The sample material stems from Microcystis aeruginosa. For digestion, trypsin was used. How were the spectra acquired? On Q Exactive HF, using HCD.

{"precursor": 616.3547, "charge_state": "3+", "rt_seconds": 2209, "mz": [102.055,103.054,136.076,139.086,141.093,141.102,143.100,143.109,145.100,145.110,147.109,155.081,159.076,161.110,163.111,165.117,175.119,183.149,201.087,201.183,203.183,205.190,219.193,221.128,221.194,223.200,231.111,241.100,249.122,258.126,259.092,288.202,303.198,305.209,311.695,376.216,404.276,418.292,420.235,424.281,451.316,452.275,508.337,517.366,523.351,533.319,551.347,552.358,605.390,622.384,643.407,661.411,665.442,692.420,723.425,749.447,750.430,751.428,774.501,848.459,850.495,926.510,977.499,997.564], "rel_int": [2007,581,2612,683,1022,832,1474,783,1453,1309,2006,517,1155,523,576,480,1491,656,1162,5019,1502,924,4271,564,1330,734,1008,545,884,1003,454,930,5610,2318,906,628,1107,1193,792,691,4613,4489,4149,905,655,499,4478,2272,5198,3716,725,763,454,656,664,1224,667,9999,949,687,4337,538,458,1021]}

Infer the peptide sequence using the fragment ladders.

The precursor at m/z 616.3547, charge 3+, has a neutral mass of 1846.042 Da.

y ladder (C-terminus first), start = water + proton (19.018):
y1 451.316: +432.298 = K(+304.21)
y2 508.337: +57.021 = G
y3 605.390: +97.053 = P
y4 692.420: +87.030 = S
y5 749.447: +57.027 = G
End of the y ladder to MH+: 1097.60 = a gap, left open

With a proton (1.007) as the starting point, the b ladder from the N-terminus reads:
b1 452.275: +451.268 = F with the terminal +304.21
b2 551.347: +99.072 = V
b3 622.384: +71.037 = A
b4 751.428: +129.044 = E
b5 850.495: +99.067 = V
b6 997.564: +147.069 = F

Given the precursor mass, the b ion at 997.564 and the y ion at 749.447 break bonds that are 101.05 apart: T

For the matched peptide, [iTRAQ8plex]-FVAEVFTGSPGK[iTRAQ8plex], the calculated mass is 1846.045 Da.

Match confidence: confident
Peak labels: y1 at 451.32, y2 at 508.34, y3 at 605.39, y3++ at 303.20, y4 at 692.42, y5 at 749.45, b1 at 452.28, b2 at 551.35, b3 at 622.38, b4 at 751.43, b5 at 850.50, b6 at 997.56, a1 at 424.28, a2 at 523.35, int(PG) at 155.08, int(TG) at 159.08, int(AE) at 201.09, int(FT-CO) at 221.13, int(FT-H2O) at 231.11, int(FT) at 249.12, E immonium at 102.06, whole tag at 305.21